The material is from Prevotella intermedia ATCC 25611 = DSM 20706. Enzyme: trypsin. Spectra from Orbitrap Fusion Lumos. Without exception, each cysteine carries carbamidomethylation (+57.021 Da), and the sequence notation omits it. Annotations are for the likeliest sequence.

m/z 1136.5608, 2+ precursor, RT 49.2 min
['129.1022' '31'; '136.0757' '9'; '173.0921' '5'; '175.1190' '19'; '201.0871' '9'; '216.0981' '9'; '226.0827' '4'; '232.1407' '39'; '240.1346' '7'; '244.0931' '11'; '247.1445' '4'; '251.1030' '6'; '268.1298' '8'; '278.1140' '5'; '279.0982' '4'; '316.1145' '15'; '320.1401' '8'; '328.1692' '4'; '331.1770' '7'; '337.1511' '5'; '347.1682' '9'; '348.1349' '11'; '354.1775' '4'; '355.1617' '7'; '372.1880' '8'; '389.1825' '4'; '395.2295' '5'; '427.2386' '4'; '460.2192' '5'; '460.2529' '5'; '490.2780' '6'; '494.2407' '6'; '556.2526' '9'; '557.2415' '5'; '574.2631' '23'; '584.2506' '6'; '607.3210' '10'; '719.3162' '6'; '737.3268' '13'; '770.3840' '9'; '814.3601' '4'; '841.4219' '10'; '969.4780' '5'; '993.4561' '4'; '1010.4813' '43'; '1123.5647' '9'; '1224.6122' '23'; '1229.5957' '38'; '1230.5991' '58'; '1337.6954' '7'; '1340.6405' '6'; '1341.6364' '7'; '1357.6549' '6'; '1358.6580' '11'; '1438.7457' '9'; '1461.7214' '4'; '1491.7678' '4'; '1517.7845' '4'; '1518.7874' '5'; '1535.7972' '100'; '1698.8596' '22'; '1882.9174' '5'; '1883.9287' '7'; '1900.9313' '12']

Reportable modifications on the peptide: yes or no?
Yes, list oxidation on W4.

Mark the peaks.
136.0757 is imm(Y) | 175.1190 is y1 | 216.0981 is a2 | 226.0827 is b2-H2O | 244.0931 is b2 | 328.1692 is int. PVM | 331.1770 is int. KW(+15.99) | 354.1775 is b3-H2O | 355.1617 is b3-NH3 | 372.1880 is b3 | 427.2386 is int. PVMV | 460.2192 is int. EKW(+15.99) | 494.2407 is int. KW(+15.99)Y | 556.2526 is b4-H2O | 557.2415 is b4-NH3 | 574.2631 is b4 | 584.2506 is y4 | 719.3162 is b5-H2O | 737.3268 is b5 | 814.3601 is y6 | 841.4219 is y14-NH3^2 | 993.4561 is y8-NH3 | 1010.4813 is y8 | 1123.5647 is y9 | 1224.6122 is y10 | 1337.6954 is y11 | 1438.7457 is y12 | 1517.7845 is y13-H2O | 1518.7874 is y13-H2O M+1 | 1535.7972 is y13 | 1698.8596 is y14 | 1882.9174 is y15-H2O | 1883.9287 is y15-H2O M+1 | 1900.9313 is y15

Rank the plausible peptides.
NEKW(+15.99)YPTITIPVMVYMDR, probability 90%

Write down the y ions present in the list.
y1, y4, y6, y8, y9, y10, y11, y12, y13, y14 and y15.

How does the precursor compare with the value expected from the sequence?
The calculated value is m/z 1136.5607, and the resulting error is +0.1 ppm.